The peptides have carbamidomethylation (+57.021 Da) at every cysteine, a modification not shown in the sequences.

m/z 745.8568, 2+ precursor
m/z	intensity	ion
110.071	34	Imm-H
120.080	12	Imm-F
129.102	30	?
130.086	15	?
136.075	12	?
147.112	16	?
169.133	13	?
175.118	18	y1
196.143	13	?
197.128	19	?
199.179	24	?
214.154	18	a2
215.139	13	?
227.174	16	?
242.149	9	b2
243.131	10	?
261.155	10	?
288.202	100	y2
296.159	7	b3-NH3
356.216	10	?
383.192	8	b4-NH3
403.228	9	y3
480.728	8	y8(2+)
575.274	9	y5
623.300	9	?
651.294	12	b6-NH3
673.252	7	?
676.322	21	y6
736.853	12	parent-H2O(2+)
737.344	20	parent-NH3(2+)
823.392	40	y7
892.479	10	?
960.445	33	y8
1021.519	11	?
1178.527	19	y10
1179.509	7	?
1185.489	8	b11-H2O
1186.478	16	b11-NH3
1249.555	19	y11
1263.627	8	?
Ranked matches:
1) QLASMHFTGDDIR, probability 99%
Formula: C63H99N19O21S | Monoisotopic mass: 1489.6984 Da | Error: +0.5 ppm | Precursor neutral mass: 1489.699 Da | Stretches of unproven order: Q1-L2, S4-M5, G9-D10

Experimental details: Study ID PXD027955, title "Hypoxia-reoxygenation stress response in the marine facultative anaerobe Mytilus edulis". The sample analysed here came from Mytilus edulis. Conditions of this sample: material: digestive gland mitochondria; extract: phosphoprotein enrichment; treatment: normoxic control. Enzyme used for proteolysis: trypsin. Run on Q Exactive.